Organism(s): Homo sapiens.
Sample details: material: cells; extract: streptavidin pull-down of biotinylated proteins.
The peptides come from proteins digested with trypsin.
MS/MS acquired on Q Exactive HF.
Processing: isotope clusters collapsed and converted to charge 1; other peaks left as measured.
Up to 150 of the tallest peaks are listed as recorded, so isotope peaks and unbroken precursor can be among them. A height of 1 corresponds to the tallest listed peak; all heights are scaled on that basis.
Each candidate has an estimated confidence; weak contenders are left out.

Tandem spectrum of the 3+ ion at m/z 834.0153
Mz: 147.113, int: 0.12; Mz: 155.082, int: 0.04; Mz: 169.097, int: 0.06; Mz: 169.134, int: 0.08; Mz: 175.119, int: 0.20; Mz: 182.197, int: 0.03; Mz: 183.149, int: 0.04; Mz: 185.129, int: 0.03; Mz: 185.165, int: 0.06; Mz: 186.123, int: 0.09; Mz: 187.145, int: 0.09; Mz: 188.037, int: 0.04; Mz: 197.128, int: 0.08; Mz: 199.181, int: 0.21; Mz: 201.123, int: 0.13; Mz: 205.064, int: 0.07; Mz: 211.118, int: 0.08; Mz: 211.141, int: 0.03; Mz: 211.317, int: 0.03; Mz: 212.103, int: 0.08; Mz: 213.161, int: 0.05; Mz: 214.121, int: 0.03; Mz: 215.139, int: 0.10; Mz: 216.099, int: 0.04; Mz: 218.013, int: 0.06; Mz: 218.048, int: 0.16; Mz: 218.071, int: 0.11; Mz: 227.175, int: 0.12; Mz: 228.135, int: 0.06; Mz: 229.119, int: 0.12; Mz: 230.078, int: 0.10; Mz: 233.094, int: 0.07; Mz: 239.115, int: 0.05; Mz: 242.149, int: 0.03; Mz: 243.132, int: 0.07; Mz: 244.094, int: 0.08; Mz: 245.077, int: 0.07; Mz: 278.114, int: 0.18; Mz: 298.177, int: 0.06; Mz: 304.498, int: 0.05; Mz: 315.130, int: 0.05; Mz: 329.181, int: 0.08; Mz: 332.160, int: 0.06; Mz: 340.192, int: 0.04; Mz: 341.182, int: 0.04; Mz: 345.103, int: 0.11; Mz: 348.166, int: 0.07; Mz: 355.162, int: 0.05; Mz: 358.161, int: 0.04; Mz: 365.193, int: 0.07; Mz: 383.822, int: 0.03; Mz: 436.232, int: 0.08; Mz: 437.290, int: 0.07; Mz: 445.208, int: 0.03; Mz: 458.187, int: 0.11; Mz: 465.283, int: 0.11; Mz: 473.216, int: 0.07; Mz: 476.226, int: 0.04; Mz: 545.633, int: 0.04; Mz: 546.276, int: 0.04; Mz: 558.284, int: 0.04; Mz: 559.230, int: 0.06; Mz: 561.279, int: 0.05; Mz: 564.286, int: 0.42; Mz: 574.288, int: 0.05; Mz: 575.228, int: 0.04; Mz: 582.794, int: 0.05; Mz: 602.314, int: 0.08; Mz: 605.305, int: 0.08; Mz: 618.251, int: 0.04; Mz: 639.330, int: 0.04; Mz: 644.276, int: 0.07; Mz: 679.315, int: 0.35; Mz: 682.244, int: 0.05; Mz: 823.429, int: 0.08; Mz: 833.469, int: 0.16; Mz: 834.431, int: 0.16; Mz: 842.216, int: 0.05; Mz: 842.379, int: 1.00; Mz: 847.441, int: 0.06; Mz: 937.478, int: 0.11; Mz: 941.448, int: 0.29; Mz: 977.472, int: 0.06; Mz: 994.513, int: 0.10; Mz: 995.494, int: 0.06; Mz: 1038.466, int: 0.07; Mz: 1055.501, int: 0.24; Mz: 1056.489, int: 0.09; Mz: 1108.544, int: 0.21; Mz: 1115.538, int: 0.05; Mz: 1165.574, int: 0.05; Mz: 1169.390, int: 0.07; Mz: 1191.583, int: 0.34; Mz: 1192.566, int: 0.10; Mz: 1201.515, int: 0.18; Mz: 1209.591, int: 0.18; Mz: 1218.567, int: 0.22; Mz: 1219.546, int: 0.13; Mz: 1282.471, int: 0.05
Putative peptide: GM[+15.9949]DSGFAGGEDEIYNVYDQAW[+3.9949]R (0.90)
Formula: C107H150N28O40S | Precursor mass error: -1.8 ppm | Bond coverage: 12 of 21 | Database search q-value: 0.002 | Order not shown by the fragments: G1-M2, D3-A7, G8-E12
Annotation:
| m/z | ion |
|---|---|
| 175.119 | y1 |
| 365.193 | y2 |
| 436.232 | y3 |
| 564.286 | y4 |
| 679.315 | y5 |
| 842.379 | y6 |
| 941.448 | y7 |
| 1055.501 | y8 |
| 1218.567 | y9 |
| 205.064 | b2 |
| 682.244 | b7 |
| 1169.390 | b12 |
| 1282.471 | b13 |
| 348.166 | y2-NH3 |
| 546.276 | y4-H2O |
| 1038.466 | y8-NH3 |
| 1201.515 | y9-NH3 |
| 618.251 | b7-CH4SO |
| 244.094 | int(GGE) |
| 315.130 | int(DQA) |
| 358.161 | int(DEI) |